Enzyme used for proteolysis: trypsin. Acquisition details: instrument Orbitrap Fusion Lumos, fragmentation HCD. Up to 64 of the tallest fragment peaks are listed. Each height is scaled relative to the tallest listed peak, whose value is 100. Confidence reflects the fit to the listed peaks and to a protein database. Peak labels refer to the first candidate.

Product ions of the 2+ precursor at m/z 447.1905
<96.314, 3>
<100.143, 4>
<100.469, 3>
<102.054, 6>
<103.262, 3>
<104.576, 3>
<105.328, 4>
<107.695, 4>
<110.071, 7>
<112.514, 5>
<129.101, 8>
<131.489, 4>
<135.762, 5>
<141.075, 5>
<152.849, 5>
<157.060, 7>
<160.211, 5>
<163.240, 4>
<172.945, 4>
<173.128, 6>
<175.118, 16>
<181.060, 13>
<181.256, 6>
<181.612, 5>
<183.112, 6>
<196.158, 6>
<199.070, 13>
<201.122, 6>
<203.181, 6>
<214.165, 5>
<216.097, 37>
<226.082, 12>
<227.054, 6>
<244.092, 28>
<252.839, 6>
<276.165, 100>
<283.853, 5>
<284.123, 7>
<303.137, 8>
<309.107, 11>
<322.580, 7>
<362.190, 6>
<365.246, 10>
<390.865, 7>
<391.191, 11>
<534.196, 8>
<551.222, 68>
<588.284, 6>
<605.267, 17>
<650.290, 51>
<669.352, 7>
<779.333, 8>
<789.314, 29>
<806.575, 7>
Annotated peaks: y1 +R (175.118) | y2 +T (276.165) | y3 +D (391.191) | y4 +C(+57.02) (551.222) | y5 +V (650.290) | y6 +E (779.333) | b2 +NE (244.092) | y4-NH3 (534.196) | b2-H2O (226.082) | a2 (216.097) | imm(E) (102.054)
Peptide call: NEVC(+57.02)DTR (prob. 0.99)
Mods: carbamidomethylation on C4
Elemental formula: C33H56N12O15S
Theoretical neutral mass: 892.3709 Da
Mass error: -5.0 ppm
Bond coverage: 6 of 6
Observed mass: 892.366 Da
Residues the ladder does not order: none